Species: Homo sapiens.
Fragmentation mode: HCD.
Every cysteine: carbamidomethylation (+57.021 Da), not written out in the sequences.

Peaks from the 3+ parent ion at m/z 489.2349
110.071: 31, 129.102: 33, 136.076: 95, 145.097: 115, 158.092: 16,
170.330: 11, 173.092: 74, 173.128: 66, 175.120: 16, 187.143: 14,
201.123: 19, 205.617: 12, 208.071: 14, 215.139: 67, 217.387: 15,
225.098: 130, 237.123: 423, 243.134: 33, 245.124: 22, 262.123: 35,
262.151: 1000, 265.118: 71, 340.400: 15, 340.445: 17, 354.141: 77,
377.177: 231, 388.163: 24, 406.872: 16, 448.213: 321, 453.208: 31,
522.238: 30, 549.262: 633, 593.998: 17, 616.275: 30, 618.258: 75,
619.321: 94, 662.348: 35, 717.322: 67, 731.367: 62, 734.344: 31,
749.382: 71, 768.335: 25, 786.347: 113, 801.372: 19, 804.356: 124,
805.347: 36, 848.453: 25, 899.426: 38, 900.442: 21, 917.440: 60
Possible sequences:
- TYSHEVSLTADSR [99%]
PTMs: none; Formula: C61H96N18O24; Cleavages seen: 9 of 12
Marked peaks:
- immonium H, 110.071
- immonium Y, 136.076
- int(TA-CO), 145.097
- y1-NH3+, 158.092
- int(TA), 173.092
- int(SL-CO), 173.128
- y1+, 175.120
- int(LT-CO), 187.143
- int(SL), 201.123
- int(LT), 215.139
- int(SH), 225.098
- a2+, 237.123
- y2-NH3+, 245.124
- y2+, 262.151
- b2+, 265.118
- int(SHE), 354.141
- y3+, 377.177
- int(YSH), 388.163
- y4+, 448.213
- int(SHEV), 453.208
- y5+, 549.262
- b5+, 618.258
- y6+, 662.348
- b6+, 717.322
- y7-H2O+, 731.367
- y7+, 749.382
- b7-H2O+, 786.347
- b7+, 804.356
- y8+, 848.453
- b8-H2O+, 899.426
- b8+, 917.440